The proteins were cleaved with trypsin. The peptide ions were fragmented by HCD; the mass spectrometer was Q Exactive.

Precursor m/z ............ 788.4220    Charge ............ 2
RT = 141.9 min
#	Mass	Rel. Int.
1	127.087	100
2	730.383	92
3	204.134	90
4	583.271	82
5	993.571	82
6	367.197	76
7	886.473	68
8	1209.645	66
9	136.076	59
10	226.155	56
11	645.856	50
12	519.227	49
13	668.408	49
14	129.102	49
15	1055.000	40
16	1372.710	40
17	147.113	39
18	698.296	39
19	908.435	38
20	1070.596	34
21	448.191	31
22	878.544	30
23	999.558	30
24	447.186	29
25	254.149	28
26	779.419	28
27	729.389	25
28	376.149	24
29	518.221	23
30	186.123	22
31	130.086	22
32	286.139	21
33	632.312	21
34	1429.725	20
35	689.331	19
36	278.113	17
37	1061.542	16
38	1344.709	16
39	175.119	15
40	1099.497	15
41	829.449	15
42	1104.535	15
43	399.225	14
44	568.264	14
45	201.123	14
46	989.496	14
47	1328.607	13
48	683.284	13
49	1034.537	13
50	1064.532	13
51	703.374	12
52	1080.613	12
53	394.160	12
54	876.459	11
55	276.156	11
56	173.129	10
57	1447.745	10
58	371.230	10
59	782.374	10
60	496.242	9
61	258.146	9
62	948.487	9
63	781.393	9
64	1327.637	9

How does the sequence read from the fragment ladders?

Converting the precursor at m/z 788.4220 (2+) to neutral mass gives 1574.829 Da.

With water plus a proton (19.018) as the starting point, the y ladder from the C-terminus reads:
y1 147.113: +128.095 = K
y2 204.134: +57.021 = G
y3 367.197: +163.063 = Y
y4 496.242: +129.045 = E
y5 583.271: +87.029 = S
y6 698.296: +115.025 = a mass that would fit D
y8 908.435: +210.139 = a gap that could be L/I + P
y9 1064.532: +156.097 = R
How far from the last y ion to MH+? 511.30 = a stretch that the mass alone does not identify

Reading from the N-terminal end, the b series starts at a proton (1.007):
b? 286.139: +285.132 = a gap that could be E + R, or V + W
b? 399.225: +113.086 = L/I
b? 668.408: +269.183 = a gap that could be L/I + R
b? 878.544: +210.136 = a gap that could be L/I + P
b? 993.571: +115.027 = a mass that would fit D
b? 1080.613: +87.042 = S
b? 1209.645: +129.032 = E
b? 1372.710: +163.065 = Y
b? 1429.725: +57.015 = G
From the final b ion to the whole peptide (MH+ minus water): 128.10 = K

Joining the ladders at b 399.225 and y 1064.532: 113.09 = L/I

These steps get as far as (285.132 Da)LLR(210.136 Da)(115.027 Da)SEYGK, leaving the gaps open. Mass does not tell L from I, so L stands for either.

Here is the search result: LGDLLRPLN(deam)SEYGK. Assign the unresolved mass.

Gap 285.132 -> LGD (285.132)
Gap 210.136 -> PL (210.137)
Gap 115.027 -> N(deam) (115.027)
The whole peptide comes to 1574.830 Da, against 1574.829 measured.

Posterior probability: 99%
Assignments: y1 147.11, y2 204.13, y3 367.20, y4 496.24, y5 583.27, y6 698.30, y8 908.44, y9 1064.53, y11++ 645.86, y12++ 703.37, b3 286.14, b4 399.23, b6 668.41, b8 878.54, b9 993.57, b10 1080.61, b11 1209.65, b12 1372.71, b13 1429.73, y1-H2O 129.10, y1-NH3 130.09, y2-H2O 186.12, a3 258.15, a4 371.23, a12 1344.71, parent-H2O++ 779.42, imm Y 136.08